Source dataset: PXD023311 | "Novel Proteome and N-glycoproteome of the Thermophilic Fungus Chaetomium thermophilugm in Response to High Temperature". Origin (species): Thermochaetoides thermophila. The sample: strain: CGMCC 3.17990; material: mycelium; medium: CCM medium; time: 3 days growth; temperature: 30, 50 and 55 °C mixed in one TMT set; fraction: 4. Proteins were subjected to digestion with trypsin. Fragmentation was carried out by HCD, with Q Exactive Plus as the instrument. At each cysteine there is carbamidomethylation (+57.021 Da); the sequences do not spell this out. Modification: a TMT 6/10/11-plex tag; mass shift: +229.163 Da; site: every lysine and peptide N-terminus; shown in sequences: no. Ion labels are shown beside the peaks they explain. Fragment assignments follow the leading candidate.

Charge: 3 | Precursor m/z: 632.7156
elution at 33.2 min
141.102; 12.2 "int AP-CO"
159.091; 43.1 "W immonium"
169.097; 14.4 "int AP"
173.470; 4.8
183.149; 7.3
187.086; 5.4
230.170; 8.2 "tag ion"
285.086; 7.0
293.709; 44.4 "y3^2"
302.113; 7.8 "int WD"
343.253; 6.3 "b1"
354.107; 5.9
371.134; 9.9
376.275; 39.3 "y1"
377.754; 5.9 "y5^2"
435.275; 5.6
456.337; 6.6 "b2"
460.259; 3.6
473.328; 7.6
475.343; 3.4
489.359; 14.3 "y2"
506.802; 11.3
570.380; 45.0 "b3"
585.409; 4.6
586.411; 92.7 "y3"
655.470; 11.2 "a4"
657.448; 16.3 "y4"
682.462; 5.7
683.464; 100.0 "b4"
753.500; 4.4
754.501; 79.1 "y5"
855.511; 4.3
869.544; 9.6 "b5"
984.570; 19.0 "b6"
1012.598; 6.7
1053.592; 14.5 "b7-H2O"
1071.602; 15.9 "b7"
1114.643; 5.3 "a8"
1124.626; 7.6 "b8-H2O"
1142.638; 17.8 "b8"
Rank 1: ILNIWDSAPAPIK
Probability correct: 99%
PTMs: only the fixed ones
Elemental formula: C84[13C]8H148N18[15N]2O22
Error: -1.9 ppm
Bond coverage: 12 of 12
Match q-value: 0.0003
Protein match: Putative cleavage and polyadenylation protein (CTHT_0073250, G0SHT0)
Location: 153-165
Precursor neutral mass: 1895.125 Da